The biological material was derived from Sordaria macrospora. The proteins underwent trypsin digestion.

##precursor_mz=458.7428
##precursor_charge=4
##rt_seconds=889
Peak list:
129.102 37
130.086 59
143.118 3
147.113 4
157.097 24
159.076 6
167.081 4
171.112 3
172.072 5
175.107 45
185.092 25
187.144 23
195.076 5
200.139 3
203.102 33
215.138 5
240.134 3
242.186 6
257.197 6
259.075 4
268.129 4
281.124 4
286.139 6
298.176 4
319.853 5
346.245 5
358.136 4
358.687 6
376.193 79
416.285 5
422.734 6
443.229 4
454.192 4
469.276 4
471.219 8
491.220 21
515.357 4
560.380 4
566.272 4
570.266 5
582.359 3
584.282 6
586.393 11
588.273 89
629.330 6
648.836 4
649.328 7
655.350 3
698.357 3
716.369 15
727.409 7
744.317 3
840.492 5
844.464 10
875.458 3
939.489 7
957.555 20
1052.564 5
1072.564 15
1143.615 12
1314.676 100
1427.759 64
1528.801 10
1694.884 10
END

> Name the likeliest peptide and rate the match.
TTTTLGNADLKKPN[Deamidated]GGSR 0.99

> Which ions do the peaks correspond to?
143.118  internal-LG-CO
171.112  internal-LG
172.072  internal-GN
175.107  a2+
185.092  b2-H2O+
187.144  internal-TL-CO
203.102  b2+
215.138  internal-TL
242.186  internal-LK
257.197  internal-KK
286.139  b3-H2O+
319.853  y9+++
358.136  internal-GNAD
358.687  y7++
376.193  y4+
422.734  y8++
469.276  internal-KKPN[Deamidated]
491.220  y5+
570.266  y6-H2O+
588.273  y6+
629.330  y12++
648.836  y13-H2O++
649.328  y13-NH3++
698.357  y7-H2O+
716.369  y7+
844.464  y8+
957.555  y9+
1072.564  y10+
1143.615  y11+
1314.676  y13+
1427.759  y14+
1528.801  y15+

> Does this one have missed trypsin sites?
n = 1; after K11.

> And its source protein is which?
DUF4440 domain-containing protein (SMACR_07240, A0A8S8ZS55), residues 15 to 32.

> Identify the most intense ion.
m/z 1314.676 is labelled y13+, which refers to the last 13 residues (GNADLKKPNGGSR), charge 1+.

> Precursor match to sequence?
The deviation from the calculated m/z of 458.7432 is -0.8 ppm.